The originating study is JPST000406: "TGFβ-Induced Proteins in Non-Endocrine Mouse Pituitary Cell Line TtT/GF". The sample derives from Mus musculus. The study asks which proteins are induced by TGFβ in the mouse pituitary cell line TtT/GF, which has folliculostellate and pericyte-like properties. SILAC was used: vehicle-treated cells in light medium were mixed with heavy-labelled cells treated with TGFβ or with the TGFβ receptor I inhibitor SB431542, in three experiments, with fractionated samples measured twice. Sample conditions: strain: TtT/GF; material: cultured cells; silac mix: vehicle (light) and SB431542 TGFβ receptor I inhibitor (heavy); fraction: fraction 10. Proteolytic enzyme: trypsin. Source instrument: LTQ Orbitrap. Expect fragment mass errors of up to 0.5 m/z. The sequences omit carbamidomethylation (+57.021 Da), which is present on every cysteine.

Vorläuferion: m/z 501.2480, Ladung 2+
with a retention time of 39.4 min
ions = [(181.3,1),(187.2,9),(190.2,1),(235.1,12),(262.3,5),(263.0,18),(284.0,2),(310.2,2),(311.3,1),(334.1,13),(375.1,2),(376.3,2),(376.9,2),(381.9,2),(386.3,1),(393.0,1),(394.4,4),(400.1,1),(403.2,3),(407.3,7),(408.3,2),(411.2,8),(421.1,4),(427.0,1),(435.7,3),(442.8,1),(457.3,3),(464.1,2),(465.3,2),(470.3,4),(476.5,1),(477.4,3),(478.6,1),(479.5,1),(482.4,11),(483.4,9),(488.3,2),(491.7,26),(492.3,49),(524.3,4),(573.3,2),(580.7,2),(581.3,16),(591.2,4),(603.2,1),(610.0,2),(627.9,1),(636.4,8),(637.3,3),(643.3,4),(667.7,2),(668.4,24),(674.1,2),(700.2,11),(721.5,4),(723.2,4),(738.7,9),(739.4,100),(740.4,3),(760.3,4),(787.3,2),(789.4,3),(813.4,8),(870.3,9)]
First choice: MMASGLTER[Label:13C(6)]
Match probability: 0.99
Other contenders: none in contention
Mods: a heavy SILAC label on R9
Mass error: +3.7 ppm
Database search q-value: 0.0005
Source protein: ATP-binding cassette sub-family F member 2 (Abcf2, Q99LE6)
Ion assignments:
a2	235.1
b2	263.0
y2	310.2
b3	334.1
b4-H2O	403.2
y3	411.2
b4	421.1
y8(2+)	435.7
parent-H2O(2+)	492.3
y4	524.3
b6-H2O	573.3
y5	581.3
b6	591.2
y6	668.4
y7	739.4
y7 isotope	740.4
y8	870.3